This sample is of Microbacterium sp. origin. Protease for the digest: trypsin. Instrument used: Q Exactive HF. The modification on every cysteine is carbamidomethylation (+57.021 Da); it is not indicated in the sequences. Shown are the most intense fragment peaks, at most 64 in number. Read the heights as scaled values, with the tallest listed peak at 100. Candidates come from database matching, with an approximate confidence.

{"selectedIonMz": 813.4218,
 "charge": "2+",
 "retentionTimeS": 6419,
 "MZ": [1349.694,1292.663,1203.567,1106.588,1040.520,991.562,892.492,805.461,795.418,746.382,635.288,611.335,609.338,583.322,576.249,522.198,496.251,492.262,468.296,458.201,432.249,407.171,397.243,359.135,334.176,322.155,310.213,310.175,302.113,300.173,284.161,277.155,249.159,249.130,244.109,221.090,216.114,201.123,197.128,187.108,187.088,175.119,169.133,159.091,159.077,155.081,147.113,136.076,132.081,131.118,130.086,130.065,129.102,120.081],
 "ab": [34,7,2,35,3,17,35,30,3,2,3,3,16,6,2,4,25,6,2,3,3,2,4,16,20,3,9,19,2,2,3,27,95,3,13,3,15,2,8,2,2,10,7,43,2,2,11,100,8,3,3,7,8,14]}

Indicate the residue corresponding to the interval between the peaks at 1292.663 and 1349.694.
Taking the difference yields 57.031, in agreement with glycine (G), residue mass 57.021.

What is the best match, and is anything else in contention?
LYGWDVSPVLWYK (secure, 99%)

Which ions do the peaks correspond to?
{"129.102": "y1-H2O", "130.086": "y1-NH3", "136.076": "imm. Y", "147.113": "y1", "159.091": "imm. W", "169.133": "PV-CO internal", "187.108": "VS internal", "197.128": "PV internal", "216.114": "GW-CO internal", "221.090": "YG internal", "244.109": "GW internal", "249.159": "a2", "277.155": "b2", "284.161": "VSP internal", "300.173": "LW internal", "302.113": "WD internal", "310.175": "y2", "310.213": "PVL internal", "334.176": "b3", "359.135": "GWD internal", "397.243": "SPVL internal", "407.171": "YGW internal", "458.201": "GWDV internal", "496.251": "y3", "522.198": "YGWD internal", "609.338": "y4", "635.288": "b5", "805.461": "y6", "892.492": "y7", "991.562": "y8", "1106.588": "y9", "1292.663": "y10", "1349.694": "y11"}

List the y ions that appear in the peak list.
y1, y2, y3, y4, y6, y7, y8, y9, y10 and y11.